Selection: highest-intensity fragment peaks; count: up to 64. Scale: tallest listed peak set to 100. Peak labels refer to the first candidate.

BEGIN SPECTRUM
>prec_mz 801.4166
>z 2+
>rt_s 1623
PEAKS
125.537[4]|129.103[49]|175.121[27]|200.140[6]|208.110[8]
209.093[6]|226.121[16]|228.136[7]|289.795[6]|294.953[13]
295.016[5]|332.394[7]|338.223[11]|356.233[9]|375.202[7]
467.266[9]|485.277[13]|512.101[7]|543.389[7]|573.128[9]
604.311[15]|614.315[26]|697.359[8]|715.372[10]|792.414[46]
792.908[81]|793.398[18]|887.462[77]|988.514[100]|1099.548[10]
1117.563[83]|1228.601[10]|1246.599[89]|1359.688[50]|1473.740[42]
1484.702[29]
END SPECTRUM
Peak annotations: 175.121 (y1); 375.202 (y3); 604.311 (y5); 887.462 (y8); 988.514 (y9); 1117.563 (y10); 1246.599 (y11); 1359.688 (y12); 1473.740 (y13); 356.233 (b3); 485.277 (b4); 614.315 (b5); 715.372 (b6); 1099.548 (y10-H2O); 1228.601 (y11-H2O); 226.121 (b2-NH3); 338.223 (b3-H2O); 467.266 (b4-H2O); 697.359 (b6-H2O); 792.414 (precursor-H2O^2); 792.908 (precursor-NH3^2); 200.140 (NL-CO internal); 228.136 (NL internal)
Peptide call: KNLEETSPVTQAER (prob. 99%)
PTMs: none; Formula: C66H112N20O26; Error: +8.1 ppm; Share of listed intensity explained: 82%; Cleavages seen: 9 of 13; Source protein: Zinc finger protein 202 (ZNF202, O95125); Location: 460-473; Organism: Homo sapiens; Measured neutral mass: 1600.819 Da; Order taken from the database: S7-V9, T10-Q11, A12-E13

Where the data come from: Sample: Homo sapiens. Enzyme used for proteolysis: trypsin. Fragmentation method: HCD.